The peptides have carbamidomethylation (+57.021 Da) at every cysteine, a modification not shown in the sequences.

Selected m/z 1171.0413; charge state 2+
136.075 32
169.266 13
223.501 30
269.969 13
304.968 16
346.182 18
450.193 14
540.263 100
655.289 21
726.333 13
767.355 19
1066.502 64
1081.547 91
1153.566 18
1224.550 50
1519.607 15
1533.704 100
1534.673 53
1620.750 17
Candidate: IAYQSSASPPDSAPGSVAN(deam)GHGGGR (90%)
Monoisotopic mass: 2340.0731 Da
Cleavages seen: 7 of 24
Protein match: Ubiquitin-associated protein 2 (Ubap2, Q91VX2)
Peak labels: [(136.075, "imm(Y)"), (346.182, "y4"), (540.263, "y6"), (655.289, "y7"), (726.333, "y8"), (767.355, "y17²⁺"), (1066.502, "y12"), (1533.704, "y17"), (1620.750, "y18")]

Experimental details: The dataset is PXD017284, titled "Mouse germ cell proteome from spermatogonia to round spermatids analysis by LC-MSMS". Organism of origin: Mus musculus. The sample: material: male germ cells; fraction: fraction 1. Enzyme: trypsin. Spectra were recorded on Q Exactive HF using HCD fragmentation.